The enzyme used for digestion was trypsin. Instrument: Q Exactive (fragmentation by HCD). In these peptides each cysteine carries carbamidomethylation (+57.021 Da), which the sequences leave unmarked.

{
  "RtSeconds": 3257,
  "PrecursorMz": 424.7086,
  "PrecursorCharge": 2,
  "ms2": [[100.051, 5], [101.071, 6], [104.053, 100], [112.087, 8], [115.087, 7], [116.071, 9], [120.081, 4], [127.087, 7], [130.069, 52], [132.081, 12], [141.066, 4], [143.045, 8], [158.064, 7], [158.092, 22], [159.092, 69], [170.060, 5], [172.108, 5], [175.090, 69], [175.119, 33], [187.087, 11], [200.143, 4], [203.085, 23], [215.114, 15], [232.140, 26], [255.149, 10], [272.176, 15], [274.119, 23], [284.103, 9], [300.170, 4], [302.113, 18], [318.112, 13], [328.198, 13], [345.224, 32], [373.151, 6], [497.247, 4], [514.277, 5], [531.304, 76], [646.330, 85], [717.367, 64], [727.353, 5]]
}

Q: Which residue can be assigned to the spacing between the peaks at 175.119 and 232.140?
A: The spacing of 57.021 matches glycine (G), whose residue mass is 57.021.

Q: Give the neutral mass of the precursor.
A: Using (m/z − 1.00728) × 2, the mass is 847.403 Da.

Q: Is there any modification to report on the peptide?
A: No reportable modification.

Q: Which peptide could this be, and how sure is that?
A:
* MADWLGR (near certain)

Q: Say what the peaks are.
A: 175.119 [y1] | 232.140 [y2] | 345.224 [y3] | 531.304 [y4] | 646.330 [y5] | 717.367 [y6] | 203.085 [b2] | 318.112 [b3] | 158.092 [y1-NH3] | 215.114 [y2-NH3] | 328.198 [y3-NH3] | 514.277 [y4-NH3] | 175.090 [a2] | 272.176 [WL-CO internal] | 274.119 [DW-CO internal] | 300.170 [WL internal] | 302.113 [DW internal] | 373.151 [ADW internal] | 104.053 [imm. M] | 112.087 [imm. R-NH3] | 159.092 [imm. W]